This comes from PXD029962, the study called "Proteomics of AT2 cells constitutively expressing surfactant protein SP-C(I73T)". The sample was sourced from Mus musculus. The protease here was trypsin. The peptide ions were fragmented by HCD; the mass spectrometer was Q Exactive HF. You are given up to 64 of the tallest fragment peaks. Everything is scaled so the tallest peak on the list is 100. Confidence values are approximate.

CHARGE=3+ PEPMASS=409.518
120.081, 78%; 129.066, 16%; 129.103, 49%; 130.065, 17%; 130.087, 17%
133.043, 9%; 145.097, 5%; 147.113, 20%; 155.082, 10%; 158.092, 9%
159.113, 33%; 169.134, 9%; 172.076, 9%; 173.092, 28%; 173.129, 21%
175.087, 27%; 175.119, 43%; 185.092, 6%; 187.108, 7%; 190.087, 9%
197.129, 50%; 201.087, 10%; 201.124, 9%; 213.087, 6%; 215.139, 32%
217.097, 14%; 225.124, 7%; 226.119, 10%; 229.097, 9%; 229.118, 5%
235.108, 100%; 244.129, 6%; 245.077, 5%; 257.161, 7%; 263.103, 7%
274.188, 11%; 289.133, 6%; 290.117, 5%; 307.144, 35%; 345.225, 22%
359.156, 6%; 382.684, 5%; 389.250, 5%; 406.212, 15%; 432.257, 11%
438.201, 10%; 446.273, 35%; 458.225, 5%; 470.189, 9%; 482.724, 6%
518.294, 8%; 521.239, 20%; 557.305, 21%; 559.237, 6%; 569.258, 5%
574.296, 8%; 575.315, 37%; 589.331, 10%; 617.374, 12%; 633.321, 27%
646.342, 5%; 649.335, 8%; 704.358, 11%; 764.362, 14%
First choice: DFAEDKDVC(cam)K [confident]
Modifications: carbamidomethylation on C9
Calculated mass: 1225.5285 Da
Matched intensity: 39%
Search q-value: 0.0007
From protein: Albumin (ALB, P02769)
Protein positions: 331-340
Measured neutral mass: 1225.532 Da
Cleavage: one end was not made by the enzyme
Residues the ladder does not order: D1-F2, A3-E4
What each peak is: Imm-F = 120.081, y1-H2O+ = 129.103, y1-NH3+ = 130.087, Imm-C(cam) = 133.043, y1+ = 147.113, a2+ = 235.108, b2+ = 263.103, y2-H2O+ = 289.133, y2-NH3+ = 290.117, y2+ = 307.144, DKD internal = 359.156, y6++ = 382.684, y3+ = 406.212, y7-H2O++ = 438.201, DKDV internal = 458.225, y8++ = 482.724, y4+ = 521.239, y5+ = 649.335, y6+ = 764.362